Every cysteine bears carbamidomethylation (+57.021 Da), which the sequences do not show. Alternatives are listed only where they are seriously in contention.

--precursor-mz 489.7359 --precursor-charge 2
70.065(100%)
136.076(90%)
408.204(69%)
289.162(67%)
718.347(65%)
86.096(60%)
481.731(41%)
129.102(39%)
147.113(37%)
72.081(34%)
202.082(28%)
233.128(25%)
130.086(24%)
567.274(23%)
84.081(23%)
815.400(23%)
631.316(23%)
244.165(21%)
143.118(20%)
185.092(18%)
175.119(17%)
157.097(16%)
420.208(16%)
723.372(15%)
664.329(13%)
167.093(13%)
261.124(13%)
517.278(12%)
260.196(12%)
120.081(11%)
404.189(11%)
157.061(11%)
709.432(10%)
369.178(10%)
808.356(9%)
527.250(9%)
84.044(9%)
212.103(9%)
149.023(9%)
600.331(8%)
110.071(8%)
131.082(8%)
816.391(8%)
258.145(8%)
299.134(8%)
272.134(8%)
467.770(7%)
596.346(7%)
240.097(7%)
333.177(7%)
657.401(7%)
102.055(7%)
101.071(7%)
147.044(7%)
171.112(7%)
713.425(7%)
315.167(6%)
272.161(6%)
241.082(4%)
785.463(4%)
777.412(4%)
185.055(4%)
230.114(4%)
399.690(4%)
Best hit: YPSNLDNR (confident)
Elemental formula: C41H63N13O15; Error: +0.6 ppm; Backbone bonds with an ion: 7 of 7; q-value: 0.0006
Ions assigned:
175.119: y1
289.162: y2
404.189: y3
517.278: y4
631.316: y5
718.347: y6
815.400: y7
408.204: y7++
261.124: b2
272.134: y2-NH3
399.690: y7-NH3++
233.128: a2
157.097: int PS-CO
185.092: int PS
202.082: int SN
299.134: int PSN
315.167: int SNL
527.250: int PSNLD
70.065: immonium P
86.096: immonium L/I
136.076: immonium Y

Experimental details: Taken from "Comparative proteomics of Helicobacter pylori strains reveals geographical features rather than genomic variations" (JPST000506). Recorded for this sample: organism: Helicobacter pylori. Digestion of the proteins employed trypsin.